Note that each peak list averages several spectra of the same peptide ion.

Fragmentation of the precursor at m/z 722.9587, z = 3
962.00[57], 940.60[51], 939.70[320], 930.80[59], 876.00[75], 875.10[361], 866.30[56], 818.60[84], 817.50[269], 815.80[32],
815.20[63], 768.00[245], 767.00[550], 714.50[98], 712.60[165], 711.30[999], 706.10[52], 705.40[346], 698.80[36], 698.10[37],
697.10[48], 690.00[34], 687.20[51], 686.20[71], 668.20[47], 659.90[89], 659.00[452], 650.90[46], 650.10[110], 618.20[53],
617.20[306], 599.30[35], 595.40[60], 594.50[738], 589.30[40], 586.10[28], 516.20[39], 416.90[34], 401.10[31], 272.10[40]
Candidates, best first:
- EC(cam)EDTSEEPEEKDGAQGEK (confidence 99%)
Mods: carbamidomethylation on C2
Elemental formula: C84H131N23O42S
Theoretical neutral mass: 2165.8543 Da
Intensity explained: 55%
Peaks accounted for:
962.00[57] (unassigned), 940.60[51] (unassigned), 939.70[320] (y17 2+), 930.80[59] (unassigned), 876.00[75] (unassigned), 875.10[361] (y16 2+), 866.30[56] (unassigned), 818.60[84] (unassigned), 817.50[269] (y15 2+), 815.80[32] (unassigned),
815.20[63] (unassigned), 768.00[245] (unassigned), 767.00[550] (y14 2+), 714.50[98] (y13-H2O 2+), 712.60[165] (unassigned), 711.30[999] (unassigned), 706.10[52] (unassigned), 705.40[346] (unassigned), 698.80[36] (unassigned), 698.10[37] (unassigned),
697.10[48] (unassigned), 690.00[34] (unassigned), 687.20[51] (unassigned), 686.20[71] (unassigned), 668.20[47] (b11 2+), 659.90[89] (unassigned), 659.00[452] (y12 2+), 650.90[46] (unassigned), 650.10[110] (y12-H2O 2+ or y12-NH3 2+), 618.20[53] (b5-H2O isotope),
617.20[306] (b5-H2O), 599.30[35] (unassigned), 595.40[60] (unassigned), 594.50[738] (y11 2+), 589.30[40] (y6), 586.10[28] (unassigned), 516.20[39] (b4-H2O), 416.90[34] (y8 2+), 401.10[31] (b3-H2O), 272.10[40] (b2-H2O)

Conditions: This sample is of Rattus norvegicus origin. The peptide ions were fragmented by CID. Low-resolution MS/MS; allow 0.5 m/z on fragment masses.